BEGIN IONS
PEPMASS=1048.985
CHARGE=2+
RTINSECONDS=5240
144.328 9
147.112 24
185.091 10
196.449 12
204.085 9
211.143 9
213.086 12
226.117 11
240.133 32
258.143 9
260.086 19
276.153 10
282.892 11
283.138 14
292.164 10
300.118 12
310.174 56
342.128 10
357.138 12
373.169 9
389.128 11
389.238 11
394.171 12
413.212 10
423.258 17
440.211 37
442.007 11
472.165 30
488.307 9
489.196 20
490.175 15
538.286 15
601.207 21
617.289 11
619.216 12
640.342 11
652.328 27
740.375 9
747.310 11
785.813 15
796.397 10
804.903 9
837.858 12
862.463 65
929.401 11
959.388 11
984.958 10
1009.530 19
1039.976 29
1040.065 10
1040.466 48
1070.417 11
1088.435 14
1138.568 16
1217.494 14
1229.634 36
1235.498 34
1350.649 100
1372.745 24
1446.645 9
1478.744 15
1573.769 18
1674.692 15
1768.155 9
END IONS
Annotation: y1 147.112 | y2 310.174 | y3 423.258 | y4 538.286 | y5 652.328 | y7 862.463 | y8 1009.530 | y9 1138.568 | y11 1350.649 | y12 1478.744 | b5 490.175 | b6 619.216 | b7 747.310 | b9 959.388 | b10 1088.435 | b11 1235.498 | b15 1674.692 | b15^2+ 837.858 | y2-H2O 292.164 | b2-H2O 213.086 | b3-H2O 300.118 | b4-H2O 357.138 | b5-H2O 472.165 | b6-H2O 601.207 | b10-H2O 1070.417 | b11-H2O 1217.494 | parent-H2O^2+ 1039.976 | parent-NH3^2+ 1040.466 | int. PI 211.143 | int. EK-H2O 240.133 | int. EK 258.143 | int. SGD 260.086 | int. PDE 342.128 | int. DEK 373.169 | int. SGDE 389.128 | int. PIND 440.211 | int. PDEF 489.196
Leading candidate: ETSGDEKPDEFPINDIYK, probability 99%
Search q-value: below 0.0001; Protein match: Caspase a (LOC115594230, A0A671UXN2); Taxon: Sparus aurata; Measured neutral mass: 2095.955 Da; Residues the ladder does not order: E1-D5, P8-D9, P12-I13

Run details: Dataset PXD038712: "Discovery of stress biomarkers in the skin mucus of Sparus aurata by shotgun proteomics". Derived from Sparus aurata. Conditions of this sample: material: skin mucus; treatment: hypoxia. enzyme=trypsin. Tandem mass spectra were obtained on Q Exactive.